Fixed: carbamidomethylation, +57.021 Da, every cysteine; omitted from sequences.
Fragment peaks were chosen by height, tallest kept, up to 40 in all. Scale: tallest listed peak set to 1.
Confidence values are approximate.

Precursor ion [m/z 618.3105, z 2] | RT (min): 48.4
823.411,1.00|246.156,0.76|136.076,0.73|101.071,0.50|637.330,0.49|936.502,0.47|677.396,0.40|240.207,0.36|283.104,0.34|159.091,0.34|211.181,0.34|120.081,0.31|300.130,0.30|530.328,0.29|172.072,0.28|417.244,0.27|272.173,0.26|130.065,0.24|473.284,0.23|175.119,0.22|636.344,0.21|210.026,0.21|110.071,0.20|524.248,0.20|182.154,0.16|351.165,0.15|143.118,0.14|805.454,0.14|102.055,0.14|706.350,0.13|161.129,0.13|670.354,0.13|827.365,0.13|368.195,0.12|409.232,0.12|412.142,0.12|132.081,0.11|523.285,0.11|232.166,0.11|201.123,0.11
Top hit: GNQLWIYDAR - 99%
Mods: none
Molecular formula: C56H82N16O16
Calculated monoisotopic mass: 1234.6095 Da
Matched intensity: 51%
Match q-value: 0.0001
Order not shown by the fragments: G1-N2, Y7-D8
Matched peaks: 101.071 (imm(Q)); 136.076 (imm(Y)); 159.091 (imm(W)); 172.072 (b2); 175.119 (y1); 246.156 (y2); 283.104 (b3-NH3); 300.130 (b3); 524.248 (y4); 637.330 (y5); 823.411 (y6); 936.502 (y7)

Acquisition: The enzyme used for digestion was trypsin. Recorded with HCD fragmentation (instrument: Q Exactive).